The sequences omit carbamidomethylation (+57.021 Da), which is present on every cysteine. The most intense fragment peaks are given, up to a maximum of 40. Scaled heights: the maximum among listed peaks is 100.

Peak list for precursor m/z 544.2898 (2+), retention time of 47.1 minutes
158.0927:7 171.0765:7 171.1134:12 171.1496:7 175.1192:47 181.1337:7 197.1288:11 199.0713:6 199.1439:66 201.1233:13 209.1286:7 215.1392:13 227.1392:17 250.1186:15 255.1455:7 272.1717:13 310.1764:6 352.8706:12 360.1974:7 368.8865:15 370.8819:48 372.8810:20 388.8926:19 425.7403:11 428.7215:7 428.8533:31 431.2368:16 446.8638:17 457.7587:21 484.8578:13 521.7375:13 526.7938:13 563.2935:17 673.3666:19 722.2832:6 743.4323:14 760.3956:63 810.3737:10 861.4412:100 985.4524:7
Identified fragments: y(8) = 861.4412, a(2) = 199.1439, y(7) = 760.3956, y(1) = 175.1192, y(6) = 673.3666, b(2) = 227.1392, y(4) = 431.2368, LT internal = 215.1392, LT-H2O internal = 197.1288, y(1)-NH3 = 158.0927, b(2)-H2O = 209.1286, y(3) = 360.1974, b(3)-H2O = 310.1764
Leading candidate: [Acetyl]-ALTSELANAR
Match probability: 0.99
PTMs: acetylation on the N-terminus | Calculated mass: 1086.5669 Da | Explained intensity: 50% | Bond coverage: 6 of 9 | Source protein: Moesin (MSN, P26038) | Residues: 524-533 | Neutral mass: 1086.565 Da

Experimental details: Sample from Homo sapiens. Conditions of this sample: material: monocyte culture supernatant (secretome); method: SDS-PAGE in-gel digest, nanoLC-MS/MS Q Exactive HCD, label-free. The digest was prepared with trypsin. The method of fragmentation was HCD.